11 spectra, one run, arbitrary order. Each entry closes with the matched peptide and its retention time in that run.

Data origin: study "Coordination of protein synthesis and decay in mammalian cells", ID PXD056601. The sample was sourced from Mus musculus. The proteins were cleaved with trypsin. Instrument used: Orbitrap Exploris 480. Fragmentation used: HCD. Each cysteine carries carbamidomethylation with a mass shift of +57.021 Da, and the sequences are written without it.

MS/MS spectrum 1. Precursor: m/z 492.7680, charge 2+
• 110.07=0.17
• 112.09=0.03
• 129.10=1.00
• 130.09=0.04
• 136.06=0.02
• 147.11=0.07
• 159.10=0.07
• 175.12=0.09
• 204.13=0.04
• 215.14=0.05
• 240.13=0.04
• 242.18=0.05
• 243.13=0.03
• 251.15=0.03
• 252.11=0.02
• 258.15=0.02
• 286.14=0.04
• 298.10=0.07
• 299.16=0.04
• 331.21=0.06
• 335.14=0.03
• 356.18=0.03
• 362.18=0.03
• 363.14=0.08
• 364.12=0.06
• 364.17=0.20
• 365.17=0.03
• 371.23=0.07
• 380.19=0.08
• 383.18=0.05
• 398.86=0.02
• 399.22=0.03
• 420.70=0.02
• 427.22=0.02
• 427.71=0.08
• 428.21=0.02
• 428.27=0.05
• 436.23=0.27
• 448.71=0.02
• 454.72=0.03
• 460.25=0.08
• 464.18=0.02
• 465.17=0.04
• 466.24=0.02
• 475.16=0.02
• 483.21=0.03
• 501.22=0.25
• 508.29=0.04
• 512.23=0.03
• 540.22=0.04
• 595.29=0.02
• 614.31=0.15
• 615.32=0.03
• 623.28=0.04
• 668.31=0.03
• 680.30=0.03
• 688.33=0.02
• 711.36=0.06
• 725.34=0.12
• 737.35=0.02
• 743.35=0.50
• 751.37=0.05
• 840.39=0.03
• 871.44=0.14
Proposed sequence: IKEIHCGK
Match confidence: 99%
Annotated peaks:
- 147.11: y1
- 204.13: y2
- 501.22: y4
- 614.31: y5
- 743.35: y6
- 871.44: y7
- 436.23: y7²⁺
- 242.18: b2
- 371.23: b3
- 129.10: y1-H2O
- 130.09: y1-NH3
- 725.34: y6-H2O
- 427.22: y7-H2O²⁺
- 427.71: y7-NH3²⁺
- 215.14: int. EI-CO
- 240.13: int. KE-H2O
- 243.13: int. EI
- 251.15: int. IH
- 258.15: int. KE
- 298.10: int. HC
- 362.18: int. EIH-H2O
- 380.19: int. EIH
- 508.29: int. KEIH
- 540.22: int. EIHC
- 110.07: imm(H)
RT: 30.8 min

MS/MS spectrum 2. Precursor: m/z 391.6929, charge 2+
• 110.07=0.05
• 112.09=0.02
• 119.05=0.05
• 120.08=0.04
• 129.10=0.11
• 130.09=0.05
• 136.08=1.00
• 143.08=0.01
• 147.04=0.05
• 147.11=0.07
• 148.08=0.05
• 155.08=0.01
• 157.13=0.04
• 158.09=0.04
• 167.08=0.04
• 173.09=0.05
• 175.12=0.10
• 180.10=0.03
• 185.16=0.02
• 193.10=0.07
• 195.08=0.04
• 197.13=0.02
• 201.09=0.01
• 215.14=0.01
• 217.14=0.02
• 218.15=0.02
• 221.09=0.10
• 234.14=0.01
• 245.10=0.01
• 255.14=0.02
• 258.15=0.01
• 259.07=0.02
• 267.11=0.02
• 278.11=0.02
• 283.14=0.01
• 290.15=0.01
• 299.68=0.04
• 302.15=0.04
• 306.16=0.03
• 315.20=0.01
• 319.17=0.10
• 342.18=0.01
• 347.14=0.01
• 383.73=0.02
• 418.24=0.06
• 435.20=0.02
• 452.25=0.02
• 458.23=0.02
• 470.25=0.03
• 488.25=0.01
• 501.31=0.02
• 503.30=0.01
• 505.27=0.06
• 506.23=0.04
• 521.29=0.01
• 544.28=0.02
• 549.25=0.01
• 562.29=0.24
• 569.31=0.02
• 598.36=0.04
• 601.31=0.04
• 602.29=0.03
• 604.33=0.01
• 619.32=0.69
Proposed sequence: YGGSVGSR
Match confidence: 99%
Annotated peaks:
- 175.12: y1
- 319.17: y3
- 418.24: y4
- 505.27: y5
- 562.29: y6
- 619.32: y7
- 221.09: b2
- 278.11: b3
- 158.09: y1-NH3
- 302.15: y3-NH3
- 488.25: y5-NH3
- 544.28: y6-H2O
- 601.31: y7-H2O
- 602.29: y7-NH3
- 347.14: b4-H2O
- 193.10: a2
- 112.09: imm(R-NH3)
- 136.08: imm(Y)
RT: 34.0 min

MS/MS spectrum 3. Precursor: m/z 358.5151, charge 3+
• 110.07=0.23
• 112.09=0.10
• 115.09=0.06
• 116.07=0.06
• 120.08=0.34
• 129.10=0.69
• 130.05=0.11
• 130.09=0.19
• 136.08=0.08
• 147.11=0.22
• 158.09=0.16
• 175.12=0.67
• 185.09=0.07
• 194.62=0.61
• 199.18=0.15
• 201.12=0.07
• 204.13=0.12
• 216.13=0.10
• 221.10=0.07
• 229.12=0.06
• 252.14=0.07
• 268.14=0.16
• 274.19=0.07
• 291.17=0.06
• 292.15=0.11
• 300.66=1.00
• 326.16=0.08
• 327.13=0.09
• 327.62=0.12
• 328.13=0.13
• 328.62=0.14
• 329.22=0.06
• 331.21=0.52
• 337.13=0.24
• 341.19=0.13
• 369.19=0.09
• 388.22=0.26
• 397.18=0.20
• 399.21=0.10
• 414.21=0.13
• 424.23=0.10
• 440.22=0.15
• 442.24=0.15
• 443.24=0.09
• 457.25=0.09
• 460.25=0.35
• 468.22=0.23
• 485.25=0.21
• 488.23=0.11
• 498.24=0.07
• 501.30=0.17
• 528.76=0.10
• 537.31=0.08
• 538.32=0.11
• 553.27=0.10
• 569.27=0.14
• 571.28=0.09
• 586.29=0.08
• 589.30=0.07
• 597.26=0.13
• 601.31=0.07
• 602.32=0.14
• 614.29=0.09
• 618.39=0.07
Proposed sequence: QREAEEGVR
Match confidence: 99%
Annotated peaks:
- 175.12: y1
- 274.19: y2
- 331.21: y3
- 460.25: y4
- 589.30: y5
- 414.21: b3
- 485.25: b4
- 614.29: b5
- 158.09: y1-NH3
- 442.24: y4-H2O
- 571.28: y5-H2O
- 268.14: b2-NH3
- 397.18: b3-NH3
- 468.22: b4-NH3
- 597.26: b5-NH3
- 457.25: a4
- 586.29: a5
- 112.09: imm(R-NH3)
Looks chimeric with: SKLPSGK (2+, m/z 358.72): y1 147.11, y2 204.13, b2 216.13, y3 291.17, b3 329.22, y4 388.22, y5 501.30
RT: 30.2 min

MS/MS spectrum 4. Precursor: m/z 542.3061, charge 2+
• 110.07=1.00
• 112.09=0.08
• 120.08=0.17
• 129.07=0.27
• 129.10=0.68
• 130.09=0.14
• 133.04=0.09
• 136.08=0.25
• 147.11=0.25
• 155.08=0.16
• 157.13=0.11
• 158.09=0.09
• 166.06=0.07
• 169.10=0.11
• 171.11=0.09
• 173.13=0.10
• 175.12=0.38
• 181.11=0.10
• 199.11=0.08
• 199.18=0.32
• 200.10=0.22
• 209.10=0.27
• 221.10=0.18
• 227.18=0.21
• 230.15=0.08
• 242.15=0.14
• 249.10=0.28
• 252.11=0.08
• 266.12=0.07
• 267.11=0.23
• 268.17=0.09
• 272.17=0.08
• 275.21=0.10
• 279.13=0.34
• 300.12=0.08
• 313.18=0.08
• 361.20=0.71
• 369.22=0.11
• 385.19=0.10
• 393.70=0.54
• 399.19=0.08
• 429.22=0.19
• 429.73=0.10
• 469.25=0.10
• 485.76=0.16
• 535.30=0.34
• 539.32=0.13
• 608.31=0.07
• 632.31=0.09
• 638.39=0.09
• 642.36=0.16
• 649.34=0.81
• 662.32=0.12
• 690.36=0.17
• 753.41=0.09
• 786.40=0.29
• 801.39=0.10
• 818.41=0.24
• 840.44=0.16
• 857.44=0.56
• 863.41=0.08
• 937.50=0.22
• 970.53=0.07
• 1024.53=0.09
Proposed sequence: ILAHNGFVGR
Match confidence: 99%
Annotated peaks:
- 175.12: y1
- 535.30: y5
- 649.34: y6
- 786.40: y7
- 393.70: y7²⁺
- 857.44: y8
- 429.22: y8²⁺
- 970.53: y9
- 485.76: y9²⁺
- 227.18: b2
- 158.09: y1-NH3
- 632.31: y6-NH3
- 385.19: y7-NH3²⁺
- 199.18: a2
- 181.11: int. AH-CO
- 209.10: int. AH
- 252.11: int. HN
- 110.07: imm(H)
- 112.09: imm(R-NH3)
- 120.08: imm(F)
Looks chimeric with: AGALQCSPSDVYTKK (3+, m/z 542.27): b2 129.07, y1 147.11, b3 200.10, y2 275.21, b4 313.18, y4 539.32, y5 638.39, y6 753.41, y8 937.50, y9 1024.53
RT: 59.0 min

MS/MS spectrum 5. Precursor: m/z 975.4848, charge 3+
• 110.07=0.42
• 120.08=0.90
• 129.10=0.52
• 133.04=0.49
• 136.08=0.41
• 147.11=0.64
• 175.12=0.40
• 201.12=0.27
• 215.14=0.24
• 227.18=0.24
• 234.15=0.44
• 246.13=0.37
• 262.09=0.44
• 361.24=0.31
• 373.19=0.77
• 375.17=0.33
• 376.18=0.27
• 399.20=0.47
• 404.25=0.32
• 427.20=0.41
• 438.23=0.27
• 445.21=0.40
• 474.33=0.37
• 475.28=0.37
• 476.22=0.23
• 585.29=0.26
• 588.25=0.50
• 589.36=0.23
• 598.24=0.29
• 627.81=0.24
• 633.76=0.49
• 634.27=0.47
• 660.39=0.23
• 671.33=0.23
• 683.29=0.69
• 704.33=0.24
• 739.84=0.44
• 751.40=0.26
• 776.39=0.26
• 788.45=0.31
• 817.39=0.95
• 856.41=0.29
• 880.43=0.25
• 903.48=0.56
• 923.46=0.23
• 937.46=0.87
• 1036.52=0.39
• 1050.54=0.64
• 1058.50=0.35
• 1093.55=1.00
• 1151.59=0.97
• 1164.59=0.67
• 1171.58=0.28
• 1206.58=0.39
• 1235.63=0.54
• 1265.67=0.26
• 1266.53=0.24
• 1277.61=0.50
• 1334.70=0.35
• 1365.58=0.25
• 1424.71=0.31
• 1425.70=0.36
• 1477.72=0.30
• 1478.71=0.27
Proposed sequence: EPAFPFQPGSITEVCITFDQADLTIK
Match confidence: 99%
Annotated peaks:
- 147.11: y1
- 361.24: y3
- 474.33: y4
- 589.36: y5
- 660.39: y6
- 788.45: y7
- 903.48: y8
- 1050.54: y9
- 1151.59: y10
- 1424.71: y12
- 445.21: b4
- 817.39: b7
- 1058.50: b10
- 1171.58: b11
- 129.10: y1-H2O
- 427.20: b4-H2O
- 671.33: b6-H2O
- 373.19: int. PFQ
- 375.17: int. CIT
- 585.29: int. PGSITE
- 120.08: imm(F)
- 133.04: imm(C(cam))
RT: 138.0 min

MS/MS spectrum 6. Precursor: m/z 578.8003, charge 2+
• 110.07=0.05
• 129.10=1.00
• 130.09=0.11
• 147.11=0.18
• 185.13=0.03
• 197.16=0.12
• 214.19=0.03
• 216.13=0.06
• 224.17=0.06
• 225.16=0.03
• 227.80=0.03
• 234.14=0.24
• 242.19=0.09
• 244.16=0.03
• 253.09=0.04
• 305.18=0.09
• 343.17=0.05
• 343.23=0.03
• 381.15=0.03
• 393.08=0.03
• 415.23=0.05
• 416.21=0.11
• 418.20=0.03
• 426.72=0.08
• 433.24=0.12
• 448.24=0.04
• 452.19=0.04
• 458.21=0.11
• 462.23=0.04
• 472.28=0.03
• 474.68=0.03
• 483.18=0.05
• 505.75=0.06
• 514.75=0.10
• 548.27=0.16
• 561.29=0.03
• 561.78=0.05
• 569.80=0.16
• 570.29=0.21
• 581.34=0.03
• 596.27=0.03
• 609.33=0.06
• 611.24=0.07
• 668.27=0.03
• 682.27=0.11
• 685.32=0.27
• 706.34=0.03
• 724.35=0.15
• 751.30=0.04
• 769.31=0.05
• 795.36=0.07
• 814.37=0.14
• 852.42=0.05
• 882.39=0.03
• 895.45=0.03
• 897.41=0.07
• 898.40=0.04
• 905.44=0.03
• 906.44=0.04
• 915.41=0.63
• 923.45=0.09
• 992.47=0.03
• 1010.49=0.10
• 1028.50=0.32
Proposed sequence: KLTEHDQASK
Match confidence: 99%
Annotated peaks:
- 147.11: y1
- 234.14: y2
- 305.18: y3
- 433.24: y4
- 548.27: y5
- 685.32: y6
- 343.17: y6²⁺
- 814.37: y7
- 915.41: y8
- 458.21: y8²⁺
- 1028.50: y9
- 514.75: y9²⁺
- 242.19: b2
- 343.23: b3
- 472.28: b4
- 609.33: b5
- 852.42: b7
- 426.72: b7²⁺
- 462.23: b8²⁺
- 1010.49: b9
- 505.75: b9²⁺
- 129.10: y1-H2O
- 130.09: y1-NH3
- 216.13: y2-H2O
- 415.23: y4-H2O
- 416.21: y4-NH3
- 897.41: y8-H2O
- 898.40: y8-NH3
- 224.17: b2-H2O
- 225.16: b2-NH3
- 418.20: b7-NH3²⁺
- 905.44: b8-H2O
- 906.44: b8-NH3
- 992.47: b9-H2O
- 214.19: a2
- 581.34: a5
- 569.80: p-H2O²⁺
- 570.29: p-NH3²⁺
- 253.09: int. HD
- 381.15: int. HDQ
- 452.19: int. HDQA
- 483.18: int. TEHD
- 110.07: imm(H)
RT: 26.7 min

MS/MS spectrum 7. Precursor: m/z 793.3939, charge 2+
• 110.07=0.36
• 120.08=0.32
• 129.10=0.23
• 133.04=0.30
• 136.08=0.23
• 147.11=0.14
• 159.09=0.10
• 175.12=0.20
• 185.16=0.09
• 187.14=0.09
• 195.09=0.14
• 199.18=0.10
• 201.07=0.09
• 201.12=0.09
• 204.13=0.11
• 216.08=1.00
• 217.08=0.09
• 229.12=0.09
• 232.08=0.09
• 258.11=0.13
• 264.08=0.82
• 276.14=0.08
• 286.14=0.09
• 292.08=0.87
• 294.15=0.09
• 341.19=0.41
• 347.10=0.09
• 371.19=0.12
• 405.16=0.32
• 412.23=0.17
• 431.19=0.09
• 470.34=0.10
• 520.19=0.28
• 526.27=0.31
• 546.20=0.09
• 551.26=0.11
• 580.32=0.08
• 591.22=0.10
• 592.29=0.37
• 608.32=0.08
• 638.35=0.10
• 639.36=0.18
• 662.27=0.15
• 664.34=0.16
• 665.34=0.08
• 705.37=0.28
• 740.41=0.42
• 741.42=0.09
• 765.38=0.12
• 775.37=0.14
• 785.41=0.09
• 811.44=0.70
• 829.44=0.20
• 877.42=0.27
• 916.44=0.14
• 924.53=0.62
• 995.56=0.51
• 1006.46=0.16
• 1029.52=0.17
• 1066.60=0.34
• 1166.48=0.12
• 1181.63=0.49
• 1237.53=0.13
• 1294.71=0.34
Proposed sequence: CMLDAALATLNAHGK
Match confidence: 99%
Annotated peaks:
- 147.11: y1
- 204.13: y2
- 341.19: y3
- 412.23: y4
- 526.27: y5
- 639.36: y6
- 740.41: y7
- 811.44: y8
- 924.53: y9
- 995.56: y10
- 1066.60: y11
- 1181.63: y12
- 1294.71: y13
- 292.08: b2
- 405.16: b3
- 520.19: b4
- 662.27: b6
- 129.10: y1-H2O
- 133.04: a1
- 264.08: a2
- 195.09: int. HG
- 201.12: int. LD-CO
- 229.12: int. LD
- 258.11: int. DAA
- 371.19: int. LDAA
- 110.07: imm(H)
RT: 106.6 min

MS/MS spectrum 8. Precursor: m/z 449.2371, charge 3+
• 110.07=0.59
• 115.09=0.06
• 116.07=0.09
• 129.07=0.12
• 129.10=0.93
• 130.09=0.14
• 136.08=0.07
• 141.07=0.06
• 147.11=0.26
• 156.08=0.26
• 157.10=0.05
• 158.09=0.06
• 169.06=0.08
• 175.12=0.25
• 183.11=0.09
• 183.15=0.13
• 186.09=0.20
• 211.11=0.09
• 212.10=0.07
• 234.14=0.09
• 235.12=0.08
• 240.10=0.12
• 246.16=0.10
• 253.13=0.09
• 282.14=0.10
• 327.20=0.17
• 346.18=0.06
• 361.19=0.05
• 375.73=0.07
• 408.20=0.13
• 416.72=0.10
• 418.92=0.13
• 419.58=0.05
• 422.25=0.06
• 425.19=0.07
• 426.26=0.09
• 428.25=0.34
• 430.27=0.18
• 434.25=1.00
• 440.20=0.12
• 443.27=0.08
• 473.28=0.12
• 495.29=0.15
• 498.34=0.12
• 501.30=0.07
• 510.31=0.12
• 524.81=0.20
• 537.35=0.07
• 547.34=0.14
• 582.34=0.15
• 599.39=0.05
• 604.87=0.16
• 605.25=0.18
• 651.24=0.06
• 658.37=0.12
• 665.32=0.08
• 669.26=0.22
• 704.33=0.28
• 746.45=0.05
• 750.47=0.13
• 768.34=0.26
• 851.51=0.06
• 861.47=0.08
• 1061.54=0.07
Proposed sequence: VGQAEDSTKPVSK
Match confidence: 99%
Annotated peaks:
- 147.11: y1
- 234.14: y2
- 430.27: y4
- 861.47: y8
- 1061.54: y10
- 157.10: b2
- 130.09: y1-NH3
- 129.10: a2
RT: 33.9 min

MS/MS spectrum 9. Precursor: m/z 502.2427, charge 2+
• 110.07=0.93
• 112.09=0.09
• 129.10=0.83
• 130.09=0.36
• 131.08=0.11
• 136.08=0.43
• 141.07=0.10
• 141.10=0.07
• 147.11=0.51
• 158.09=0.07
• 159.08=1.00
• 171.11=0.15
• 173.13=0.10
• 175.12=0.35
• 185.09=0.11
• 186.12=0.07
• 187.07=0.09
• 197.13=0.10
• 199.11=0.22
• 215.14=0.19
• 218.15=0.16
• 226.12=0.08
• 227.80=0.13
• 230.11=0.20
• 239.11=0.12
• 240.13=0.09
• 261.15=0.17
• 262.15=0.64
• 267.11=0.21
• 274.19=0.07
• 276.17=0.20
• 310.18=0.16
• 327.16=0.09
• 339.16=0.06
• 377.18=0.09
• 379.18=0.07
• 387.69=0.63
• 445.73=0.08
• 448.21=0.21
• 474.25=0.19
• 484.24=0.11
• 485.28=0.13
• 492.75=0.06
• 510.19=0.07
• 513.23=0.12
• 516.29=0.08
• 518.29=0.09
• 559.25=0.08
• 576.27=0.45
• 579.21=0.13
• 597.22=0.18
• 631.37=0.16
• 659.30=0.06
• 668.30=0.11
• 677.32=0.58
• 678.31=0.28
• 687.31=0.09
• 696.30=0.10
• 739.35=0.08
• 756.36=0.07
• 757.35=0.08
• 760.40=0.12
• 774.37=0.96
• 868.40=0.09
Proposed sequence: TGAPTQADSR
Match confidence: 99%
Annotated peaks:
- 175.12: y1
- 262.15: y2
- 377.18: y3
- 448.21: y4
- 576.27: y5
- 677.32: y6
- 339.16: y6²⁺
- 774.37: y7
- 387.69: y7²⁺
- 159.08: b2
- 230.11: b3
- 327.16: b4
- 158.09: y1-NH3
- 559.25: y5-NH3
- 659.30: y6-H2O
- 756.36: y7-H2O
- 757.35: y7-NH3
- 379.18: y7-NH3²⁺
- 141.07: b2-H2O
- 131.08: a2
- 171.11: int. PT-CO
- 187.07: int. AD
- 199.11: int. PT
- 226.12: int. GAP
- 513.23: int. PTQAD
- 112.09: imm(R-NH3)
Looks chimeric with: HENESVYK (2+, m/z 503.24): y1 147.11, b2 267.11, y2 310.18, b4 510.19, b5 597.22, b6 696.30, y7 868.40
RT: 32.4 min

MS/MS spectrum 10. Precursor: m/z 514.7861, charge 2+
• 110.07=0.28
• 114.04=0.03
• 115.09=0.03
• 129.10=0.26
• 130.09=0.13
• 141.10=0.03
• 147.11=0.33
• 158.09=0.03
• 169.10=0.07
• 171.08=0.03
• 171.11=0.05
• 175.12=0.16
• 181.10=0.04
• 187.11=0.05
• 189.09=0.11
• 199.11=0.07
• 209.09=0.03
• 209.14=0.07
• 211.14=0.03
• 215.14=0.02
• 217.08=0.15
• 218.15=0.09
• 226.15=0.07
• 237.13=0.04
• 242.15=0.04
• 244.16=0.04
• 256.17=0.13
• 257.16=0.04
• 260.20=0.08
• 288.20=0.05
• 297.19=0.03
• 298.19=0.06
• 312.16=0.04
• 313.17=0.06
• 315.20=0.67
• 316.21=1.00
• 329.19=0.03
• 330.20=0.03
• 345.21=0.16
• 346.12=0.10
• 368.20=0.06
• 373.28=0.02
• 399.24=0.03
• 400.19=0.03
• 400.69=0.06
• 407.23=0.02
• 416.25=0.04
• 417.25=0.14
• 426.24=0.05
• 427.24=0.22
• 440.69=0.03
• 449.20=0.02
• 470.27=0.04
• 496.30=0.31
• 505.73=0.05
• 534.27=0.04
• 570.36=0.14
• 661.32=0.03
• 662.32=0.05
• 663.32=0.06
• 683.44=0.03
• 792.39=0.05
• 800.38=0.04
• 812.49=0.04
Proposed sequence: SEEIPKPTK
Match confidence: 99%
Annotated peaks:
- 147.11: y1
- 345.21: y3
- 570.36: y5
- 683.44: y6
- 812.49: y7
- 217.08: b2
- 346.12: b3
- 129.10: y1-H2O
- 130.09: y1-NH3
- 189.09: a2
RT: 44.1 min

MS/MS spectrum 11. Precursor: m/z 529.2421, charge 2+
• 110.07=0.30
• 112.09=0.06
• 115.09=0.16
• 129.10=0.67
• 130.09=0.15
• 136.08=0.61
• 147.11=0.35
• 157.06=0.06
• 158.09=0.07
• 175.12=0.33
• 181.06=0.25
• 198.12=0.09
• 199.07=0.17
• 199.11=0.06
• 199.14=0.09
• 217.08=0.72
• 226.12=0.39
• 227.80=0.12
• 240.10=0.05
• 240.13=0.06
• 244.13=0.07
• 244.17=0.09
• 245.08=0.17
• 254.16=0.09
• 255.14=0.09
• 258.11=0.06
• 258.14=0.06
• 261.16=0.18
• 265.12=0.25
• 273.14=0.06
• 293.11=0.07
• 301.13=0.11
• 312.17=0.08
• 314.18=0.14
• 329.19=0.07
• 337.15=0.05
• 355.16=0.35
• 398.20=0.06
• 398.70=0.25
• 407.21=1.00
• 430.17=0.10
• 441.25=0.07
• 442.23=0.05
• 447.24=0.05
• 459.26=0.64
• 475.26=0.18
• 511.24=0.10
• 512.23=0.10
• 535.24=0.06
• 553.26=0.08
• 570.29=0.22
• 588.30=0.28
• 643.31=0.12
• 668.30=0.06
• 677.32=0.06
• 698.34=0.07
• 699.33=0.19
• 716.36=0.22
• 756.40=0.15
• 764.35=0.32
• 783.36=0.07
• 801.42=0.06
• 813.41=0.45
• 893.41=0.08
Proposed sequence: DEPQEPTNK
Match confidence: 99%
Annotated peaks:
- 147.11: y1
- 261.16: y2
- 459.26: y4
- 588.30: y5
- 716.36: y6
- 813.41: y7
- 407.21: y7²⁺
- 245.08: b2
- 129.10: y1-H2O
- 130.09: y1-NH3
- 244.13: y2-NH3
- 441.25: y4-H2O
- 442.23: y4-NH3
- 570.29: y5-H2O
- 698.34: y6-H2O
- 699.33: y6-NH3
- 398.20: y7-H2O²⁺
- 398.70: y7-NH3²⁺
- 217.08: a2
- 198.12: int. PQ-CO
- 199.11: int. PT
- 226.12: int. PQ
- 240.10: int. QE-H2O
- 258.11: int. QE
- 337.15: int. EPQ-H2O
- 355.16: int. EPQ
- 553.26: int. PQEPT
RT: 34.5 min